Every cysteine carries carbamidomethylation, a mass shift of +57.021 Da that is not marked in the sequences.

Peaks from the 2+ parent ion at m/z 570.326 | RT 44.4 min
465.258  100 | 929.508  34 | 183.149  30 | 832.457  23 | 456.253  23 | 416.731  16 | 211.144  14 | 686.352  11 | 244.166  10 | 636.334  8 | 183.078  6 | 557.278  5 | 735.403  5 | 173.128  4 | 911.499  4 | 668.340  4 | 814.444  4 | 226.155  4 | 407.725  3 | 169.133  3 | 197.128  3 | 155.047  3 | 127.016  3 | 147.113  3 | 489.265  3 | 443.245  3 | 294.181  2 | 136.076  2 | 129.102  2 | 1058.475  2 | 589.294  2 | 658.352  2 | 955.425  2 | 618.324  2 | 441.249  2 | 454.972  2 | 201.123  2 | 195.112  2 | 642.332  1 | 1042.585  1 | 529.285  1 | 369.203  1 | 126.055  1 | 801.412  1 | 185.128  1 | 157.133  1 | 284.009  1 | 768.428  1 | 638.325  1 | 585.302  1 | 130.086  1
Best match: PLPPVFSGTPK
How sure: 99%
Mods: none
Theoretical neutral mass: 1138.6386 Da
From protein: Mitogen-activated protein kinase 7 (MAPK7, Q13164)
Species: Homo sapiens
Annotation:
- y(9)²⁺, 465.258
- y(9), 929.508
- a(2), 183.149
- y(8), 832.457
- y(9)-H2O²⁺, 456.253
- y(8)²⁺, 416.731
- b(2), 211.144
- y(2), 244.166
- y(6), 636.334
- y(7), 735.403
- y(9)-H2O, 911.499
- y(8)-H2O, 814.444
- y(2)-H2O, 226.155
- y(8)-H2O²⁺, 407.725
- int(PV-CO), 169.133
- int(PV), 197.128
- y(1), 147.113
- y(5), 489.265
- int(PPV), 294.181
- y(1)-H2O, 129.102
- int(PVFSGT), 589.294
- y(6)-H2O, 618.324
- int(PPVF), 441.249
- int(PP), 195.112
- y(10), 1042.585
- int(PPVFSG), 585.302
- y(1)-NH3, 130.086

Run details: Sampled organism(s): Homo sapiens. Fragmentation was carried out by HCD.